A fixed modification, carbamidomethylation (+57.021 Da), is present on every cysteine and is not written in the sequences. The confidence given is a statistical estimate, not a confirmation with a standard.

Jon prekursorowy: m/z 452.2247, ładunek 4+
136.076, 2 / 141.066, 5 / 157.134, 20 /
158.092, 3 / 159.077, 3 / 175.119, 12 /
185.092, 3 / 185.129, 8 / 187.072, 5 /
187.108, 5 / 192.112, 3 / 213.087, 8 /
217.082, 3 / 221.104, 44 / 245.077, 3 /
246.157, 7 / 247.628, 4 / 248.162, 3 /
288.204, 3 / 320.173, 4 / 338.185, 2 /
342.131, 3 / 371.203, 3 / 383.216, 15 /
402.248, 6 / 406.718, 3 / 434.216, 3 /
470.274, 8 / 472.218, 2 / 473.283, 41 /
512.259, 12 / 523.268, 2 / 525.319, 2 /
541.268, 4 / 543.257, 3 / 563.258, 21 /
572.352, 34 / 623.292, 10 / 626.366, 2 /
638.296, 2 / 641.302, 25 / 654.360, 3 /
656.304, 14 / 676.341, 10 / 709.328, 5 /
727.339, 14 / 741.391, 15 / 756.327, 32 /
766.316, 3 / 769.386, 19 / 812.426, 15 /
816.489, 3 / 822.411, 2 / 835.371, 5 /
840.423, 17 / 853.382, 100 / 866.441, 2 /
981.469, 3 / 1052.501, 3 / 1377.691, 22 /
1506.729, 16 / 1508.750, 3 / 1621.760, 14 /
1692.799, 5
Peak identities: y1+ at 175.119, y2+ at 246.157, y3+ at 383.216, y3++ at 192.112, y4+ at 512.259, y5+ at 641.302, y6+ at 756.327, y7+ at 853.382, y12+ at 1377.691, y13+ at 1506.729, y14+ at 1621.760, y15+ at 1692.799, b2+ at 185.129, b8+ at 840.423, y1-NH3+ at 158.092, y4-H2O++ at 247.628, y5-H2O+ at 623.292, y7-H2O+ at 835.371, b8-H2O+ at 822.411, a2+ at 157.134, a8+ at 812.426, int(AD-CO) at 159.077, int(PS) at 185.092, int(AD) at 187.072, int(PD) at 213.087, int(DE-CO) at 217.082, int(DE) at 245.077, int(PDE) at 342.131, int(DEAR) at 472.218
Assignment: LADEARPSLPDEEHAR
Reliability: 0.99
Chemical formula: C75H120N24O28
Precursor error: -0.4 ppm
Explained intensity: 56%
Backbone bonds with an ion: 12 of 15
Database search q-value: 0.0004
Protein: SEC-C domain-containing protein (HWQ14_16325, A0A7H8UI14)
Protein's organism: Enterobacter cloacae
Precursor neutral mass: 1804.870 Da
Order taken from the database: A5-S8

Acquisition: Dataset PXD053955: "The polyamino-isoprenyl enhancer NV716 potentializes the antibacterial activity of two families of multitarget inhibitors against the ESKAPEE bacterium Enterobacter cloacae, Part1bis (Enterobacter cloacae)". The sample was taken from Enterobacter cloacae. The sample: strain: ATCC 23355; material: cell lysate; extract: streptavidin enrichment of click-labelled proteins. Enzyme used for proteolysis: trypsin. The mass spectrometer was Q Exactive Plus. Charge deconvolution was applied to those fragments whose charge was readable.